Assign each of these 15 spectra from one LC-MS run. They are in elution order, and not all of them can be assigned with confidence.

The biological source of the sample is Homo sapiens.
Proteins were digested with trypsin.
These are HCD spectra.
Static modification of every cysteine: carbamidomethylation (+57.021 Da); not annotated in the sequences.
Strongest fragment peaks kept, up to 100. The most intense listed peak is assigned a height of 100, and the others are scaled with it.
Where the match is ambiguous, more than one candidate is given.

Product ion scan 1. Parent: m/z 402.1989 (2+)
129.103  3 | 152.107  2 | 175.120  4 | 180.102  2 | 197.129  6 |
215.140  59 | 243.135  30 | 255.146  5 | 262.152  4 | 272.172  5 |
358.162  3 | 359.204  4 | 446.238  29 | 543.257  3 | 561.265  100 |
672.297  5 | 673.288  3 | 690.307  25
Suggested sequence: LEDSSPR (0.99)
Molecular formula: C32H54N10O14
Calculated monoisotopic mass: 802.3821 Da
Intensity explained: 93%
Identified fragments: [(175.120, "y1"), (272.172, "y2"), (359.204, "y3"), (446.238, "y4"), (561.265, "y5"), (690.307, "y6"), (243.135, "b2"), (358.162, "b3"), (255.146, "y2-NH3"), (543.257, "y5-H2O"), (672.297, "y6-H2O"), (215.140, "a2")]

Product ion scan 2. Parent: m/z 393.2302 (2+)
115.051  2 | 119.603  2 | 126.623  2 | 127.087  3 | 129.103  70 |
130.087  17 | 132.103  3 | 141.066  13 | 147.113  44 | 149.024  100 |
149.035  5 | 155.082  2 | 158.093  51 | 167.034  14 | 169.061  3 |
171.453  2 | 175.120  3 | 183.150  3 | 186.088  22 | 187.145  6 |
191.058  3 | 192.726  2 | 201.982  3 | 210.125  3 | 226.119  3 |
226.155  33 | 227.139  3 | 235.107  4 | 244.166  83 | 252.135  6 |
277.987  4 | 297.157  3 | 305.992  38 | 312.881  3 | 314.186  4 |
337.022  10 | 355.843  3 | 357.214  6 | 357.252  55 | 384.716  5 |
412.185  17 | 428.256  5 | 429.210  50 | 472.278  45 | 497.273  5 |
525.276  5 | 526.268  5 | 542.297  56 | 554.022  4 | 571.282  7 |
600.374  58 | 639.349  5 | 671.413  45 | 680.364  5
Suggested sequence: NAKDLPK (0.99)
Molecular formula: C34H60N10O11
Calculated monoisotopic mass: 784.4443 Da
Intensity explained: 71%
Identified fragments: [(147.113, "y1"), (244.166, "y2"), (357.252, "y3"), (472.278, "y4"), (600.374, "y5"), (671.413, "y6"), (186.088, "b2"), (314.186, "b3"), (429.210, "b4"), (542.297, "b5"), (639.349, "b6"), (129.103, "y1-H2O"), (130.087, "y1-NH3"), (226.155, "y2-H2O"), (227.139, "y2-NH3"), (169.061, "b2-NH3"), (297.157, "b3-NH3"), (412.185, "b4-NH3"), (158.093, "a2"), (384.716, "prec-NH3++"), (357.214, "internal KDL")]

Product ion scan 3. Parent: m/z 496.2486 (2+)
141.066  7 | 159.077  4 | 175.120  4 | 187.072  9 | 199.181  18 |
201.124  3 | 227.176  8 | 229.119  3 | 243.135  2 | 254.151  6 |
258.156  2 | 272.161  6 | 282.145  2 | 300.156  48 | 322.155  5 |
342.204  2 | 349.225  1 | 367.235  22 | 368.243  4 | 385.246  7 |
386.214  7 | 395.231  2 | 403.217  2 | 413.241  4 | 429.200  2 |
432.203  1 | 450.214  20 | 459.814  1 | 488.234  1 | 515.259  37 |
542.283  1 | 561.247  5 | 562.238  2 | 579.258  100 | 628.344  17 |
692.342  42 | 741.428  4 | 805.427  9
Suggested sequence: ADLIEQM(+15.99)R (0.99)
Molecular formula: C40H70N12O15S
Calculated monoisotopic mass: 990.4804 Da
Intensity explained: 89%
Identified fragments: [(175.120, "y1"), (322.155, "y2"), (450.214, "y3"), (579.258, "y4"), (692.342, "y5"), (805.427, "y6"), (403.217, "y6++"), (187.072, "b2"), (300.156, "b3"), (413.241, "b4"), (542.283, "b5"), (258.156, "y2-CH4SO"), (386.214, "y3-CH4SO"), (432.203, "y3-H2O"), (515.259, "y4-CH4SO"), (561.247, "y4-H2O"), (628.344, "y5-CH4SO"), (741.428, "y6-CH4SO"), (282.145, "b3-H2O"), (395.231, "b4-H2O"), (159.077, "a2"), (272.161, "a3"), (385.246, "a4"), (199.181, "internal LI-CO"), (201.124, "internal DL-CO"), (227.176, "internal LI"), (229.119, "internal DL"), (243.135, "internal IE"), (342.204, "internal DLI")]

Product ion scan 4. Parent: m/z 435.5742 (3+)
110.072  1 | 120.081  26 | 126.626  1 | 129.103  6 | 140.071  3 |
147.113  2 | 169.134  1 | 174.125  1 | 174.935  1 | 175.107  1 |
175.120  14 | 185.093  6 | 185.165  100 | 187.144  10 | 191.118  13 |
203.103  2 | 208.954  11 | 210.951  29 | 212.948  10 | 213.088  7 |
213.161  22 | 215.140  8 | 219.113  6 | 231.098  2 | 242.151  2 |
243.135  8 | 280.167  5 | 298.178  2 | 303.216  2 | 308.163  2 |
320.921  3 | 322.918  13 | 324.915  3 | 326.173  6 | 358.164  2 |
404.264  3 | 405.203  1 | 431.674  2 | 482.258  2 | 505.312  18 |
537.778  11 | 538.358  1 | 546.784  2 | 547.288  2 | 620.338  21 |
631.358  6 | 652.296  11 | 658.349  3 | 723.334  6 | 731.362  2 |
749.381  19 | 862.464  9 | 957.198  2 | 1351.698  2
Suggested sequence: VIQ(+0.98)TLEDTTKR (0.99)
Molecular formula: C55H97N15O21
Calculated monoisotopic mass: 1303.6983 Da
Intensity explained: 60%
Identified fragments: [(175.120, "y1"), (303.216, "y2"), (404.264, "y3"), (505.312, "y4"), (620.338, "y5"), (749.381, "y6"), (862.464, "y7"), (482.258, "y8++"), (546.784, "y9++"), (213.161, "b2"), (731.362, "y6-H2O"), (537.778, "y9-H2O++"), (185.165, "a2"), (175.107, "internal TT-CO"), (185.093, "internal TT-H2O"), (187.144, "internal TL-CO"), (203.103, "internal TT"), (213.088, "internal Q(+0.98)T-H2O"), (215.140, "internal TL"), (231.098, "internal Q(+0.98)T"), (243.135, "internal IQ(+0.98)"), (358.164, "internal LED"), (547.288, "y9++ iso1")]

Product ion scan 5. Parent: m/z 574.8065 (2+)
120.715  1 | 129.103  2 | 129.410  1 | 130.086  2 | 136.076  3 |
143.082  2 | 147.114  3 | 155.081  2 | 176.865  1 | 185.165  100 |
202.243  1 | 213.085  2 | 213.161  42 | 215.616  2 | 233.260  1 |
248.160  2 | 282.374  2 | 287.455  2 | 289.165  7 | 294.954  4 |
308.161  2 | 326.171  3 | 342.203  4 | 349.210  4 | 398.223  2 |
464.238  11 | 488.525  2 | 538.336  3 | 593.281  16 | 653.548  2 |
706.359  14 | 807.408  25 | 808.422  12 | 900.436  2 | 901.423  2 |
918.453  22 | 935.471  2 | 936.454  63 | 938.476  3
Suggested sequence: VIQ(+0.98)TLEDTTK (0.99)
Molecular formula: C49H85N11O20
Calculated monoisotopic mass: 1147.5972 Da
Intensity explained: 82%
Identified fragments: [(147.114, "y1"), (248.160, "y2"), (349.210, "y3"), (464.238, "y4"), (593.281, "y5"), (706.359, "y6"), (807.408, "y7"), (936.454, "y8"), (213.161, "b2"), (342.203, "b3"), (129.103, "y1-H2O"), (130.086, "y1-NH3"), (918.453, "y8-H2O"), (185.165, "a2")]

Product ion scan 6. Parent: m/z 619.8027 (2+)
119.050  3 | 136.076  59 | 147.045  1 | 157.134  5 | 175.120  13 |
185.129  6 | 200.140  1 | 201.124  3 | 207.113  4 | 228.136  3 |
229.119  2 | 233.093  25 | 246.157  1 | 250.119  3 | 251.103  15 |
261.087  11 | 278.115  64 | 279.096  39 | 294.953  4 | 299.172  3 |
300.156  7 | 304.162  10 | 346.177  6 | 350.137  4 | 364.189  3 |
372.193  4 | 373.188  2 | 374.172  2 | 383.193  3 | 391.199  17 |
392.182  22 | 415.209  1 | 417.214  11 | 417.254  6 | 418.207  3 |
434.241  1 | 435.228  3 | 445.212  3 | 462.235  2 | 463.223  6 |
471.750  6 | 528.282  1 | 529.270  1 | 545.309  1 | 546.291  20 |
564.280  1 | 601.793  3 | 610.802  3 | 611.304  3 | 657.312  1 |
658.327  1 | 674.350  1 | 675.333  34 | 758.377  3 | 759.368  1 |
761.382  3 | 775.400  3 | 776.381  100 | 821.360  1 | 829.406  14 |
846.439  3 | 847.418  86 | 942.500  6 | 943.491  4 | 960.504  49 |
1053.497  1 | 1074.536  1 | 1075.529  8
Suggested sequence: YNLATEEIER via the M+1 peak (0.55); else YN(+0.98)LATEEIER (0.35)
Identified fragments (best match): [(175.120, "y1"), (304.162, "y2"), (546.291, "y4"), (675.333, "y5"), (776.381, "y6"), (847.418, "y7"), (960.504, "y8"), (278.115, "b2"), (391.199, "b3"), (462.235, "b4"), (528.282, "y4-H2O"), (758.377, "y6-H2O"), (829.406, "y7-H2O"), (415.209, "y7-H2O++"), (942.500, "y8-H2O"), (471.750, "y8-H2O++"), (261.087, "b2-NH3"), (373.188, "b3-H2O"), (374.172, "b3-NH3"), (445.212, "b4-NH3"), (250.119, "a2"), (434.241, "a4"), (157.134, "internal LA-CO"), (185.129, "internal LA"), (200.140, "internal NL-CO"), (228.136, "internal NL"), (299.172, "internal NLA"), (136.076, "imm. Y")]

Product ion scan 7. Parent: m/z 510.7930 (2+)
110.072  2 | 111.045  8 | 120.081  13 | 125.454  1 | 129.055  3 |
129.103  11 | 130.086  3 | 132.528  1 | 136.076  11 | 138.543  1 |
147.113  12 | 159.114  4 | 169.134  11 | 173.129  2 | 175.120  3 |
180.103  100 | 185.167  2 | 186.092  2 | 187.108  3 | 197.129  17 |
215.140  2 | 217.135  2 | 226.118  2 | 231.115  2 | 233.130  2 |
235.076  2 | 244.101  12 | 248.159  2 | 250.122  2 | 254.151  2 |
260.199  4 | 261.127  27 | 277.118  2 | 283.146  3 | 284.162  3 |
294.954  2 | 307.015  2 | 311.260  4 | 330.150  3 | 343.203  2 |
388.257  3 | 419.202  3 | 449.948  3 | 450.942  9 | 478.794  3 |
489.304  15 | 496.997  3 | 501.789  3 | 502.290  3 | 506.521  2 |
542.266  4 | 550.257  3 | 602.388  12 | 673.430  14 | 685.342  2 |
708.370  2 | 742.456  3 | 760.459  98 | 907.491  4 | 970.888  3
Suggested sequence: LM(+15.99)SALTQLK (0.99)
Molecular formula: C44H81N11O14S
Calculated monoisotopic mass: 1019.5685 Da
Intensity explained: 51%
Identified fragments: [(147.113, "y1"), (260.199, "y2"), (388.257, "y3"), (489.304, "y4"), (602.388, "y5"), (673.430, "y6"), (760.459, "y7"), (907.491, "y8"), (261.127, "b2"), (419.202, "b4"), (129.103, "y1-H2O"), (130.086, "y1-NH3"), (742.456, "y7-H2O"), (197.129, "b2-CH4SO"), (284.162, "b3-CH4SO"), (330.150, "b3-H2O"), (233.130, "a2"), (478.794, "prec-CH4SO++"), (501.789, "prec-H2O++"), (215.140, "internal LT"), (235.076, "internal M(+15.99)S"), (502.290, "prec-H2O++ iso1")]

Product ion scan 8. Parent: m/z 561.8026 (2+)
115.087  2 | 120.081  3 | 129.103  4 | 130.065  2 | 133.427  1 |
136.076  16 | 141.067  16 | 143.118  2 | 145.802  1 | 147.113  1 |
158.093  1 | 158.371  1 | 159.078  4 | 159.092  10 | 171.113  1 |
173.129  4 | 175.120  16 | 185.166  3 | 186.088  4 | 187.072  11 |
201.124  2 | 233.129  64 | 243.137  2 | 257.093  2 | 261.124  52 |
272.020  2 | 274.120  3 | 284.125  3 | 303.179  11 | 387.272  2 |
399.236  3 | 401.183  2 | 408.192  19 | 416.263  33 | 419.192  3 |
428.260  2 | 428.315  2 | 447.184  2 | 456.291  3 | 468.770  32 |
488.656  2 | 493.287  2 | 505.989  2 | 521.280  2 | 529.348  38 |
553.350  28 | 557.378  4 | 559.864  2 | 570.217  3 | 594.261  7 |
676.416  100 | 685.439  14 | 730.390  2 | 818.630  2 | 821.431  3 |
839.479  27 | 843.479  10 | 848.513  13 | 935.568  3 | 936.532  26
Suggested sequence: AN(+0.98)PYFILQR (0.99)
Molecular formula: C53H79N13O14
Calculated monoisotopic mass: 1121.5869 Da
Intensity explained: 73%
Identified fragments: [(175.120, "y1"), (303.179, "y2"), (416.263, "y3"), (529.348, "y4"), (676.416, "y5"), (839.479, "y6"), (936.532, "y7"), (468.770, "y7++"), (187.072, "b2"), (284.125, "b3"), (594.261, "b5"), (158.093, "y1-NH3"), (399.236, "y3-NH3"), (159.078, "a2"), (233.129, "internal PY-CO"), (261.124, "internal PY"), (408.192, "internal PYF"), (521.280, "internal PYFI"), (120.081, "imm. F"), (136.076, "imm. Y")]

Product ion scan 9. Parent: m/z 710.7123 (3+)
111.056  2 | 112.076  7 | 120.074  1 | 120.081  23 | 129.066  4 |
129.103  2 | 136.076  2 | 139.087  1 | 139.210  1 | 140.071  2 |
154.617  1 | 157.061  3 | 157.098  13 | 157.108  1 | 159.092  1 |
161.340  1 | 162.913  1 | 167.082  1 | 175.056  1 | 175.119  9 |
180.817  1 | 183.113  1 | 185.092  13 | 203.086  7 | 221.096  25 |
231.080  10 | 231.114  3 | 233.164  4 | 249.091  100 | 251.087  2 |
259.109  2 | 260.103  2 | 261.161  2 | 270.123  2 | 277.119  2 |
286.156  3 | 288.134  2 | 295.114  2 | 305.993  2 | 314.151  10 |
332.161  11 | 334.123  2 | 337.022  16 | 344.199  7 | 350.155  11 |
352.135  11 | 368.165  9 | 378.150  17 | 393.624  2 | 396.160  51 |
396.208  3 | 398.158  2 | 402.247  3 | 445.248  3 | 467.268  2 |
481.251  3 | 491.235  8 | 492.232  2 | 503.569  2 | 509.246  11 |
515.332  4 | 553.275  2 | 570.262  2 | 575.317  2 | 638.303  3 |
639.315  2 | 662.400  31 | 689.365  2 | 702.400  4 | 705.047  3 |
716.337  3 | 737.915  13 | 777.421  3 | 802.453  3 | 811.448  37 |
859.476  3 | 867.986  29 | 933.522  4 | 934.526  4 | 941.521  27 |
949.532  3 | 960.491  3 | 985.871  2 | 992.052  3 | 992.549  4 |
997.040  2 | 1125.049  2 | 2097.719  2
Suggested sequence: M(+15.99)TFLFANLKDRDFLVQR (0.99)
Molecular formula: C97H152N26O26S
Calculated monoisotopic mass: 2129.1092 Da
Intensity explained: 74%
Identified fragments: [(175.119, "y1"), (402.247, "y3"), (515.332, "y4"), (662.400, "y5"), (777.421, "y6"), (933.522, "y7"), (467.268, "y7++"), (702.400, "y11++"), (737.915, "y12++"), (811.448, "y13++"), (867.986, "y14++"), (941.521, "y15++"), (992.052, "y16++"), (249.091, "b2"), (396.160, "b3"), (509.246, "b4"), (157.108, "y1-H2O"), (286.156, "y2-NH3"), (802.453, "y13-H2O++"), (859.476, "y14-NH3++"), (185.092, "b2-CH4SO"), (231.080, "b2-H2O"), (332.161, "b3-CH4SO"), (378.150, "b3-H2O"), (445.248, "b4-CH4SO"), (491.235, "b4-H2O"), (638.303, "b5-H2O"), (221.096, "a2"), (368.165, "a3"), (481.251, "a4"), (705.047, "prec-NH3+++"), (233.164, "internal FL-CO"), (261.161, "internal FL"), (120.081, "imm. F"), (934.526, "y7 iso1"), (992.549, "y16++ iso1")]

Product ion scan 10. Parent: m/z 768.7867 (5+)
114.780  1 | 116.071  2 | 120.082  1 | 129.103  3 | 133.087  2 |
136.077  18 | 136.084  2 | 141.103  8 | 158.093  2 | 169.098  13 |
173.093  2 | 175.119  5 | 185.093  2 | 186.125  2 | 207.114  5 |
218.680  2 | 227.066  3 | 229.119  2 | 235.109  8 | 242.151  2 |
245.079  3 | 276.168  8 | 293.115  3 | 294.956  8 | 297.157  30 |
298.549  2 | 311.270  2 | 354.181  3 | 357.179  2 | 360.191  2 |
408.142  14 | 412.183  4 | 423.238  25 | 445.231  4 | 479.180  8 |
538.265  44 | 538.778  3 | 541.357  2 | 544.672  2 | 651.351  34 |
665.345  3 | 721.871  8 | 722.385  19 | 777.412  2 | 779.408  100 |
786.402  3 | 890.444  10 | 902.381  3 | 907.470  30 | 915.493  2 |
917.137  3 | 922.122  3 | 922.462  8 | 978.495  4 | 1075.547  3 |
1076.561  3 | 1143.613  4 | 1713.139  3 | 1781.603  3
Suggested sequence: ATDVDREDKLWLKPYVDLQAYEDPAQGALDFTR via the M+1 peak (0.90)
Molecular formula: C172H260N44O56
Calculated monoisotopic mass: 3837.8850 Da
Intensity explained: 90%
Identified fragments: [(175.119, "y1"), (276.168, "y2"), (423.238, "y3"), (538.265, "y4"), (651.351, "y5"), (722.385, "y6"), (779.408, "y7"), (907.470, "y8"), (978.495, "y9"), (1075.547, "y10"), (173.093, "b2"), (902.381, "b8"), (721.871, "b12++"), (1143.613, "b19++"), (786.402, "b20+++"), (922.122, "b23+++"), (158.093, "y1-NH3"), (890.444, "y8-NH3"), (445.231, "y8-H2O++"), (777.412, "b13-NH3++"), (141.103, "internal PA-CO"), (169.098, "internal PA"), (207.114, "internal AY-CO"), (227.066, "internal ED-H2O"), (229.119, "internal DL"), (235.109, "internal AY"), (242.151, "internal LQ"), (245.079, "internal ED"), (293.115, "internal YE"), (297.157, "internal PAQ"), (354.181, "internal PAQG"), (357.179, "internal DLQ"), (360.191, "internal PYV"), (408.142, "internal YED"), (412.183, "internal DPAQ"), (479.180, "internal AYED"), (120.082, "imm. F"), (136.077, "imm. Y"), (922.462, "b23+++ iso1")]

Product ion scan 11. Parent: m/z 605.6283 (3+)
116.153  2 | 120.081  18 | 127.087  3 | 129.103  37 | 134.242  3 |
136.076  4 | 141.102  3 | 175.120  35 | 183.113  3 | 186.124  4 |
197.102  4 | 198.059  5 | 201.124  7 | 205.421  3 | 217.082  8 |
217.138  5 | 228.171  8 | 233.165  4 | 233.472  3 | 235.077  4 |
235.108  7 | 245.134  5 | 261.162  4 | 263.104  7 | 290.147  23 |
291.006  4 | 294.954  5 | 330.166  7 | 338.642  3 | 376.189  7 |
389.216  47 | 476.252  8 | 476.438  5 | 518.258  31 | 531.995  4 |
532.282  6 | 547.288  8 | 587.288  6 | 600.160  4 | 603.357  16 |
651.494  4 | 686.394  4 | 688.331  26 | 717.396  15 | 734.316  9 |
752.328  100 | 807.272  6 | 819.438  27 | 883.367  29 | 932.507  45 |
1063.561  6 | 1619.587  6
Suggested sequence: VKDFLTDLMM(+15.99)SEVDR (0.95)
Molecular formula: C77H127N19O27S2
Calculated monoisotopic mass: 1813.8590 Da
Intensity explained: 76%
Identified fragments: [(175.120, "y1"), (290.147, "y2"), (389.216, "y3"), (518.258, "y4"), (752.328, "y6"), (883.367, "y7"), (228.171, "b2"), (603.357, "b5"), (819.438, "b7"), (932.507, "b8"), (1063.561, "b9"), (532.282, "b9++"), (587.288, "y5-H2O"), (688.331, "y6-CH4SO"), (734.316, "y6-H2O"), (686.394, "b6-H2O"), (217.082, "internal TD"), (217.138, "internal LM-CO"), (233.165, "internal FL-CO"), (235.077, "internal M(+15.99)S"), (235.108, "internal DF-CO"), (245.134, "internal LM"), (261.162, "internal FL"), (263.104, "internal DF"), (330.166, "internal LTD"), (376.189, "internal DFL"), (120.081, "imm. F")]

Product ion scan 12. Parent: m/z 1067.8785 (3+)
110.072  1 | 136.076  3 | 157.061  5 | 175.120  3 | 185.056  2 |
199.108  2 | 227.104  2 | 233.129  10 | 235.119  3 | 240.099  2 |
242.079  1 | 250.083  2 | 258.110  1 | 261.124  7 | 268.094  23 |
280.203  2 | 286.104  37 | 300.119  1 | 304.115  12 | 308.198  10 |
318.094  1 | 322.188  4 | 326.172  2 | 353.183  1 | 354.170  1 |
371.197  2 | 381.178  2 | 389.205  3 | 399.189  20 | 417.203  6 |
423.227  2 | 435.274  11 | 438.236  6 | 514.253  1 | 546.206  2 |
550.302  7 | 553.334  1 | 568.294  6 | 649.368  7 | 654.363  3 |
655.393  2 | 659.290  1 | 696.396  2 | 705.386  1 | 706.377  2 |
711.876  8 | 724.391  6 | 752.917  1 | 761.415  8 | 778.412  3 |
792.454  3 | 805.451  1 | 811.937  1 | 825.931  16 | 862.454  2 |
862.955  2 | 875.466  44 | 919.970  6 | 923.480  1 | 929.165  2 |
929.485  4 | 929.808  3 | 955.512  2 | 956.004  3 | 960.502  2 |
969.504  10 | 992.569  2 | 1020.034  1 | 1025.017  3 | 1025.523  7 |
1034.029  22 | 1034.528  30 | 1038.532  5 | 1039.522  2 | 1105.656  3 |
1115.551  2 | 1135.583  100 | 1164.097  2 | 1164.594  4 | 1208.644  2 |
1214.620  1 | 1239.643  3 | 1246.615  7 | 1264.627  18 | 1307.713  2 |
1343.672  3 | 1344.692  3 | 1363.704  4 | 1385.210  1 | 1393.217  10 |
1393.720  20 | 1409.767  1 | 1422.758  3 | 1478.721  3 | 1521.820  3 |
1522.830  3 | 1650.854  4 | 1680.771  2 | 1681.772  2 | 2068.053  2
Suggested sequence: DSTLPPIPHLHSLLSDDVEPYPEVDIFR (0.99)
Molecular formula: C146H221N35O46
Calculated monoisotopic mass: 3200.6030 Da
Intensity explained: 75%
Identified fragments: [(175.120, "y1"), (322.188, "y2"), (435.274, "y3"), (550.302, "y4"), (649.368, "y5"), (778.412, "y6"), (875.466, "y7"), (438.236, "y7++"), (1038.532, "y8"), (1135.583, "y9"), (568.294, "y9++"), (1264.627, "y10"), (1363.704, "y11"), (1478.721, "y12"), (1680.771, "y14"), (1344.692, "y23++"), (1393.217, "y24++"), (304.115, "b3"), (417.203, "b4"), (514.253, "b5"), (724.391, "b7"), (1208.644, "b11"), (862.454, "b16++"), (919.970, "b17++"), (969.504, "b18++"), (1034.029, "b19++"), (1246.615, "y10-H2O"), (185.056, "b2-H2O"), (286.104, "b3-H2O"), (399.189, "b4-H2O"), (706.377, "b7-H2O"), (960.502, "b18-H2O++"), (1025.017, "b19-H2O++"), (389.205, "a4"), (696.396, "a7"), (199.108, "internal EP-CO"), (227.104, "internal EP"), (233.129, "internal PY-CO"), (235.119, "internal PH"), (261.124, "internal PY"), (308.198, "internal LPP"), (318.094, "internal SDD"), (326.172, "internal VEP"), (655.393, "internal PPIPHL"), (110.072, "imm. H"), (136.076, "imm. Y"), (862.955, "b16++ iso1"), (1034.528, "b19++ iso1"), (1393.720, "y24++ iso1"), (1681.772, "y14 iso1")]

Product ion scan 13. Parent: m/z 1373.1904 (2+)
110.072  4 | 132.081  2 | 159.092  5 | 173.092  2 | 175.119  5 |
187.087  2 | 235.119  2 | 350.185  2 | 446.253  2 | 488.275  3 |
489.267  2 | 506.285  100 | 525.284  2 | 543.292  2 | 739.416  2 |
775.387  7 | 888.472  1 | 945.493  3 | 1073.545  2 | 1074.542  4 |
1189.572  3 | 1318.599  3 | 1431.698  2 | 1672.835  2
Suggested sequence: TAAWLLTMNAQLLEDEGLGPDPPHR (0.99)
Molecular formula: C121H189N33O38S
Calculated monoisotopic mass: 2744.3592 Da
Intensity explained: 94%
Identified fragments: [(175.119, "y1"), (506.285, "y4"), (775.387, "y7"), (945.493, "y9"), (1074.542, "y10"), (1189.572, "y11"), (1318.599, "y12"), (1431.698, "y13"), (1672.835, "y15"), (173.092, "b2"), (543.292, "b5"), (888.472, "b8"), (1073.545, "b10"), (488.275, "y4-H2O"), (525.284, "b5-H2O"), (739.416, "b7-H2O"), (235.119, "internal PH"), (110.072, "imm. H"), (159.092, "imm. W")]

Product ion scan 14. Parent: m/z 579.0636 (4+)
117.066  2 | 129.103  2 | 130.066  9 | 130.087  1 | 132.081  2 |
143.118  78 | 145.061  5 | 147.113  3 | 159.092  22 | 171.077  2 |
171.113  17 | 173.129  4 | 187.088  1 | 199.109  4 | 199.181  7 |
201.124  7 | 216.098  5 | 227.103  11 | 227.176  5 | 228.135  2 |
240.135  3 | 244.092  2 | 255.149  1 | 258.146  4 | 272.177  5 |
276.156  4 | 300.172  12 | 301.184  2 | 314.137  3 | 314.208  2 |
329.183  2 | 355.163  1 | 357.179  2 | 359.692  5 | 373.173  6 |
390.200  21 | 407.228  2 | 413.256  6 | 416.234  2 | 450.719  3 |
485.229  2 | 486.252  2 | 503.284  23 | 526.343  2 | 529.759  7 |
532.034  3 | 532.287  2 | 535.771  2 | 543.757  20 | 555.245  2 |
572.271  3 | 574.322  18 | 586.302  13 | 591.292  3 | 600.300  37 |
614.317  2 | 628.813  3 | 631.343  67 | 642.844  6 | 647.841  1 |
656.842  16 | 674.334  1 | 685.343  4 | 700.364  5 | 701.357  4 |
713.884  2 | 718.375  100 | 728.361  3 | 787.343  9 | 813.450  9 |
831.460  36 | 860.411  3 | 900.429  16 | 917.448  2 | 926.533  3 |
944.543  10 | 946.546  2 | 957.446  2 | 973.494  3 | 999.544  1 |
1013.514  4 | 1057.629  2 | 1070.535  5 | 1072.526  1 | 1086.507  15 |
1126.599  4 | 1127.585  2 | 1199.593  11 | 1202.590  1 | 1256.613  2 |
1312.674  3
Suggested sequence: GIPESMRGELWLLLSGAINEK (0.98)
Molecular formula: C103H169N27O31S
Calculated monoisotopic mass: 2312.2199 Da
Intensity explained: 70%
Identified fragments: [(147.113, "y1"), (276.156, "y2"), (390.200, "y3"), (503.284, "y4"), (574.322, "y5"), (631.343, "y6"), (718.375, "y7"), (359.692, "y7++"), (831.460, "y8"), (416.234, "y8++"), (944.543, "y9"), (1057.629, "y10"), (171.113, "b2"), (957.446, "b9"), (1070.535, "b10"), (535.771, "b10++"), (1256.613, "b11"), (628.813, "b11++"), (129.103, "y1-H2O"), (130.087, "y1-NH3"), (258.146, "y2-H2O"), (373.173, "y3-NH3"), (187.088, "y3-NH3++"), (614.317, "y6-NH3"), (700.364, "y7-H2O"), (813.450, "y8-H2O"), (407.228, "y8-H2O++"), (926.533, "y9-H2O"), (143.118, "a2"), (117.066, "internal SG-CO"), (145.061, "internal SG"), (173.129, "internal LS-CO"), (199.109, "internal PE-CO"), (199.181, "internal LL-CO"), (201.124, "internal LS"), (216.098, "internal SGA"), (227.103, "internal PE"), (227.176, "internal LL"), (228.135, "internal IN"), (244.092, "internal NE"), (272.177, "internal LW-CO"), (300.172, "internal LW"), (314.137, "internal PES"), (314.208, "internal LLS"), (329.183, "internal LSGA"), (357.179, "internal INE"), (413.256, "internal LWL"), (526.343, "internal LWLL"), (159.092, "imm. W")]

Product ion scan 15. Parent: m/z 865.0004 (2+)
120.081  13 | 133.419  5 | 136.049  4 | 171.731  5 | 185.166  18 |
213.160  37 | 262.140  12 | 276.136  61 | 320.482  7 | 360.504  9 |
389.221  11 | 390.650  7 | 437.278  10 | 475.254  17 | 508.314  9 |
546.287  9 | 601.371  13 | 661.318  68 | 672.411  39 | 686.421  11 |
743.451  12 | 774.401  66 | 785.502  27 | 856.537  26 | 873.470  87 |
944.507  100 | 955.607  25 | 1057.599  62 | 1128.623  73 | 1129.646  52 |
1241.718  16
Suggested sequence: VIFQLALAVLDANVDK (0.99)
Molecular formula: C80H133N19O23
Calculated monoisotopic mass: 1727.9822 Da
Intensity explained: 86%
Identified fragments: [(262.140, "y2"), (475.254, "y4"), (546.287, "y5"), (661.318, "y6"), (774.401, "y7"), (873.470, "y8"), (944.507, "y9"), (1057.599, "y10"), (1128.623, "y11"), (1241.718, "y12"), (213.160, "b2"), (601.371, "b5"), (672.411, "b6"), (785.502, "b7"), (856.537, "b8"), (955.607, "b9"), (185.166, "a2"), (276.136, "internal FQ"), (389.221, "internal IFQ"), (120.081, "imm. F")]